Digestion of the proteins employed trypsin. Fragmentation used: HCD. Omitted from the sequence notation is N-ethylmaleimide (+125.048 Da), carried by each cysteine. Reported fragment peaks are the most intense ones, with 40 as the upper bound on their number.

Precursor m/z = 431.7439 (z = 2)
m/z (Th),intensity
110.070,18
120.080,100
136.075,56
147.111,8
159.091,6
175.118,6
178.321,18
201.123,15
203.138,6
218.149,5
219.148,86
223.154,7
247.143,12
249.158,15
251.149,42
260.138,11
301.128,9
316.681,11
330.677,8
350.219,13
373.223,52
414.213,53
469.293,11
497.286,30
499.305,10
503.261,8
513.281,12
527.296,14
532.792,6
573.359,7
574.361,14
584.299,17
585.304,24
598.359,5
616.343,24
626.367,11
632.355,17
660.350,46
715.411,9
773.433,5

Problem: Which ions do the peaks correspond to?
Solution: y2 203.14; y4 503.26; y5 616.34; y6 715.41; b2 247.14; b4 497.29; b5 660.35; b5^2 330.68; b6 773.43; a2 219.15; a4 469.29; a5 632.36; int. LH-28 223.15; int. LH 251.15; int. HY 301.13; int. VLH 350.22; int. LHY 414.21; int. VLHY 513.28; int. LHYI 527.30; imm H 110.07; imm F 120.08; imm Y 136.08

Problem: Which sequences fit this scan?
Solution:
1. FVLHYIA (0.99)

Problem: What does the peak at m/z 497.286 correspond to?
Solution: The peak at m/z 497.286 is assigned to b4, which represents the first 4 residues (FVLH), charge 1+.

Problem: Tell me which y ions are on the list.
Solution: y2, y4, y5 and y6.

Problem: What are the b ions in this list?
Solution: b2, b4, b5 and b6.

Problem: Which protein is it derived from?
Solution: Phosphomannomutase (RHTO0S_01e17150g, A0A061ANC2, Rhodotorula toruloides), residues 115 to 121; the same sequence is also encoded elsewhere (other genes: 2).